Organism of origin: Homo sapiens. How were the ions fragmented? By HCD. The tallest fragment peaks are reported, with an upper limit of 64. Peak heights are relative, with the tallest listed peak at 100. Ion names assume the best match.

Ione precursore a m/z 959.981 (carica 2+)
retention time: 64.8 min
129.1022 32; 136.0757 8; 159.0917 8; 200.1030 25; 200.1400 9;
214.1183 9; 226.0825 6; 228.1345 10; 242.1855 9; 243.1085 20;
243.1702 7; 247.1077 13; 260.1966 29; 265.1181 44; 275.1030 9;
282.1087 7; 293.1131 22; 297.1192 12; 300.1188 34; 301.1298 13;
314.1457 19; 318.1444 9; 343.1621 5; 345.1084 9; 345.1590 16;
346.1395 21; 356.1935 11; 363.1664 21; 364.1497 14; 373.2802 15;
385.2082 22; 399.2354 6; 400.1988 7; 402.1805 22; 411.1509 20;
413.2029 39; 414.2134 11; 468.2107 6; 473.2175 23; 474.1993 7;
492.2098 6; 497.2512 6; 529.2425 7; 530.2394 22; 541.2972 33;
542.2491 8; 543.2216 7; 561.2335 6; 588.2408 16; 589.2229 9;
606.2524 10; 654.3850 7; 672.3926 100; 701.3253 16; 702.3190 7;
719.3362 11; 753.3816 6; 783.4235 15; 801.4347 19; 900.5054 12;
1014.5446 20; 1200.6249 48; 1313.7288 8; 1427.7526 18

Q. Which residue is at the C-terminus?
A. The residue is leucine or isoleucine (L/I).

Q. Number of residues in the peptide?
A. 16 residues.

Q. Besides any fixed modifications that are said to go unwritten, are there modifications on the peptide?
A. No modifications to list.

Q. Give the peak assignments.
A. [(260.20, "y2 +KI"), (373.28, "y3 +L"), (672.39, "y6 +PSD"), (801.43, "y7 +E"), (900.51, "y8 +V"), (1014.54, "y9 +N"), (1200.62, "y10 +W"), (1427.75, "y12 +NI"), (293.11, "b2 +EY"), (364.15, "b3 +A"), (492.21, "b4 +Q"), (606.25, "b5 +N"), (719.34, "b6 +I"), (242.19, "y2-H2O"), (243.17, "y2-NH3"), (654.39, "y6-H2O"), (783.42, "y7-H2O"), (275.10, "b2-H2O"), (346.14, "b3-H2O"), (474.20, "b4-H2O"), (588.24, "b5-H2O"), (589.22, "b5-NH3"), (701.33, "b6-H2O"), (265.12, "a2"), (200.10, "AQ internal"), (200.14, "NI-CO internal"), (214.12, "NV internal"), (228.13, "NI internal"), (243.11, "QN internal"), (282.11, "PSD-H2O internal"), (300.12, "PSD internal"), (301.13, "WN internal"), (314.15, "AQN internal"), (343.16, "NVE internal"), (356.19, "QNI internal"), (363.17, "YAQ internal"), (400.20, "WNV internal"), (413.20, "VEPS internal"), (414.21, "NIW internal"), (529.24, "WNVE internal"), (541.30, "PSDLK internal"), (136.08, "imm Y"), (159.09, "imm W")]

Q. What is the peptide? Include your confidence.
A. EYAQNIWNVEPSDLKI
Est. probability: 99%
Not ruled out: none